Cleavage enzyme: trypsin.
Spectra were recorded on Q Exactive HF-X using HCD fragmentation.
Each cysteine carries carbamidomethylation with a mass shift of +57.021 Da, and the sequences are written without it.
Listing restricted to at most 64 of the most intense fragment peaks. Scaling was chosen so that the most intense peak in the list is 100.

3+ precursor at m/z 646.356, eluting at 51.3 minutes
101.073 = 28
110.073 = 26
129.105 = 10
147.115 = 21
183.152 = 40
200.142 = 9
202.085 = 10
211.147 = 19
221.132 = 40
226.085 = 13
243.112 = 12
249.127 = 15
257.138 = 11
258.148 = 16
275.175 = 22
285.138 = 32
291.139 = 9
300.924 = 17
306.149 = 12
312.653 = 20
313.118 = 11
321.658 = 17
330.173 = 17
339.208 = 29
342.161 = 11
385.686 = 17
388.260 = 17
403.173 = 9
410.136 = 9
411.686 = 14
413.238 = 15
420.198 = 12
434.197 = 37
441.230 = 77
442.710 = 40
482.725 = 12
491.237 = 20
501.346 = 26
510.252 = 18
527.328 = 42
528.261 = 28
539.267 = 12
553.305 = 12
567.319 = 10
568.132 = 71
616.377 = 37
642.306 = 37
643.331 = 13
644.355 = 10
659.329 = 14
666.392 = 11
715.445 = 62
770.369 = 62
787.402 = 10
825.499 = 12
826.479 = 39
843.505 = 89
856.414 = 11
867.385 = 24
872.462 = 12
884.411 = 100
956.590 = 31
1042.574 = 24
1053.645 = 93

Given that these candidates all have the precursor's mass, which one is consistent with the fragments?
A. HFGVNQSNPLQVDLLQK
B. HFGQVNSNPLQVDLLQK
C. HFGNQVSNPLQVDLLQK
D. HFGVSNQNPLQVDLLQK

Answer: D
b and y ions matched in the spectrum: 18 for A, 17 for B, 17 for C and 21 for D.

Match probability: 0.99
Explained peaks:
147.115 y1
275.175 y2
388.260 y3
501.346 y4
616.377 y5
715.445 y6
843.505 y7
956.590 y8
1053.645 y9
527.328 y9(2+)
285.138 b2
342.161 b3
441.230 b4
528.261 b5
642.306 b6
321.658 b6(2+)
770.369 b7
385.686 b7(2+)
884.411 b8
442.710 b8(2+)
491.237 b9(2+)
129.105 y1-H2O
258.148 y2-NH3
825.499 y7-H2O
826.479 y7-NH3
510.252 b5-H2O
312.653 b6-H2O(2+)
867.385 b8-NH3
434.197 b8-NH3(2+)
482.725 b9-NH3(2+)
539.267 b10-NH3(2+)
413.238 a4
856.414 a8
183.152 int PL-CO
202.085 int SN
211.147 int PL
243.112 int NQ
339.208 int PLQ
553.305 int PLQVD
666.392 int PLQVDL
101.073 Imm-Q
110.073 Imm-H